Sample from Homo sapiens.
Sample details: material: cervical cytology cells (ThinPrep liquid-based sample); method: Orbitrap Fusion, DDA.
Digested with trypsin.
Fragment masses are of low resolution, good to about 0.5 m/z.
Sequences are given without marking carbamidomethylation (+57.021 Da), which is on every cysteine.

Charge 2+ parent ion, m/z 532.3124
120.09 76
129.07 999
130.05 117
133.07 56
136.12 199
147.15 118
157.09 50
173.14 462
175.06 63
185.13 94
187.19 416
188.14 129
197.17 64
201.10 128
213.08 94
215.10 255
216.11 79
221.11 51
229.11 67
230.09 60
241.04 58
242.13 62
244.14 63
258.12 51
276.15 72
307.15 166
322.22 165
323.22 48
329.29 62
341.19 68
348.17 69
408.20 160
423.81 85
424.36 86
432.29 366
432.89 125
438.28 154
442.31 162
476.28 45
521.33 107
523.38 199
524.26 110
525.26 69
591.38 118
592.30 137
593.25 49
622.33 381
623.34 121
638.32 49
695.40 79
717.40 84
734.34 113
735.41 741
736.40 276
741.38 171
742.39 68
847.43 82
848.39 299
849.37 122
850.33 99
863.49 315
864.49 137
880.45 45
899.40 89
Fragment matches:
129.07 → y1-H2O
147.15 → y1
173.14 → a2
201.10 → b2
307.15 → y2
329.29 → b3
408.20 → y3
424.36 → b4-H2O
432.29 → y7++
442.31 → b4
521.33 → y4
523.38 → prec-H2O++
622.33 → y5
623.34 → y5 M+1
717.40 → y6-H2O
735.41 → y6
736.40 → y6 M+1
863.49 → y7
864.49 → y7 M+1
Proposed sequence: SLKLTLTCK [99%]
Modified residues: only the fixed ones
Monoisotopic mass: 1062.6107 Da
Matched intensity: 52%
Backbone bonds with an ion: 7 of 8
Species: Homo sapiens
Neutral mass: 1062.610 Da
Order not fixed by the main ion series: S1-L2